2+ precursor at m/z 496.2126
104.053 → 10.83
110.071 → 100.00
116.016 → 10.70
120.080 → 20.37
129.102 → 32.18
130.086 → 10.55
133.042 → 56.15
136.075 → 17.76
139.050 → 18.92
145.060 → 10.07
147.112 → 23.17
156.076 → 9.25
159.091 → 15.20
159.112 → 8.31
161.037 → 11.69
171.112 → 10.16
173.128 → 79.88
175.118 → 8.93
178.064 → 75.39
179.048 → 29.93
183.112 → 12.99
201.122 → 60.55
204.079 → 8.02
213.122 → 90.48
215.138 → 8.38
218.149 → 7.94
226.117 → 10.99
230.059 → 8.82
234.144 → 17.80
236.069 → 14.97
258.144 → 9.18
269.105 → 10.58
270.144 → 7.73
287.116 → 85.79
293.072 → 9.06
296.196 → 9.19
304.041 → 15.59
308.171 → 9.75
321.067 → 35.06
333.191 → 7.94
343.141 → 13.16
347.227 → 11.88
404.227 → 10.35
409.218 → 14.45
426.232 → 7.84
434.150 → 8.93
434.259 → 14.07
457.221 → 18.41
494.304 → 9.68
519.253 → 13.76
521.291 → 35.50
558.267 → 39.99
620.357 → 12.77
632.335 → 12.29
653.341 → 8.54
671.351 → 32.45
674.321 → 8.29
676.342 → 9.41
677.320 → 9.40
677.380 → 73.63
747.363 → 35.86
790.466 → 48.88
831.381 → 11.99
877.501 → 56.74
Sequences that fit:
  C[Carbamidomethyl]C[Carbamidomethyl]LTGLHM [very high]
PTMs: carbamidomethylation on C1 and carbamidomethylation on C2
Molecular formula: C39H66N12O12S3
Explained intensity: 30%
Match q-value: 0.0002
Source protein: Uncharacterized protein LOC116296194 (LOC116296194, A0A6P8HUF2)
Residues: 43-50
Peak assignments: [(287.116, "y2"), (457.221, "y4"), (558.267, "y5"), (671.351, "y6"), (831.381, "y7"), (321.067, "b2"), (434.150, "b3"), (269.105, "y2-H2O"), (653.341, "y6-H2O"), (133.042, "a1"), (293.072, "a2"), (308.171, "internal GLH"), (409.218, "internal TGLH"), (104.053, "imm M"), (110.071, "imm H")]

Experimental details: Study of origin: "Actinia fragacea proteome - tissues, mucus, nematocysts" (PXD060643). Sample: Actinia fragacea. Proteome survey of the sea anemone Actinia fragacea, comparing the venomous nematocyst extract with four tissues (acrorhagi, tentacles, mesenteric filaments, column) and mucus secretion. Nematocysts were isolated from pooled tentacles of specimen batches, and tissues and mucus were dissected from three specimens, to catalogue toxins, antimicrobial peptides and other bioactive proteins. For digestion, trypsin was used. Measured on Q Exactive HF.